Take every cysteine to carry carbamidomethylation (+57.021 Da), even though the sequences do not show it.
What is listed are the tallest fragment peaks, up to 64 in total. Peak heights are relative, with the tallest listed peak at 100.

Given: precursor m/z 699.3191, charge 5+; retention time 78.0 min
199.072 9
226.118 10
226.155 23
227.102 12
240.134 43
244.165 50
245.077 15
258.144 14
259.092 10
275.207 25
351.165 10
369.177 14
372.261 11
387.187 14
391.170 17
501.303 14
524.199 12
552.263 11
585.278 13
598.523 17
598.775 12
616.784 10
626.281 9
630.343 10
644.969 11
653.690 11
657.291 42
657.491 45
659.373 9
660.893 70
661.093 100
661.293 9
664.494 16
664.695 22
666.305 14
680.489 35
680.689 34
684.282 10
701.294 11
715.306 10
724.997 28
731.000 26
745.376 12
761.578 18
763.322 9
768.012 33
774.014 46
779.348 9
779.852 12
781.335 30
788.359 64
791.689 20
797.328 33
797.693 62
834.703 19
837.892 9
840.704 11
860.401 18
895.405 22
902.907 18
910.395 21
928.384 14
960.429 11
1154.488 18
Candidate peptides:
1. REKEISDDEAEEEKGEKEEEDKDDEEKPK | confident
Formula: C141H226N38O65 | Calculated mass: 3491.5547 Da | Cleavages seen: 14 of 28 | Source protein: Heat shock protein HSP 90-beta (HSP90AB1, P08238)
Labelled peaks: 797.693 y20^3, 244.165 y2, 774.014 y19^3, 731.000 y18^3, 226.155 y2-18, 860.401 y7, 902.907 y15^2, 369.177 internal EKE-18, 501.303 y4, 387.187 internal EKE, 745.376 y6, 552.263 y9^2, 840.704 y21^3, 372.261 y3, 644.969 y16^3, 616.784 y10^2, 630.343 y5

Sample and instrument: The sample comes from Homo sapiens. Sample details: strain: HepG2; material: cells; method: Q Exactive LC-MS/MS. Precursor fragmentation: HCD.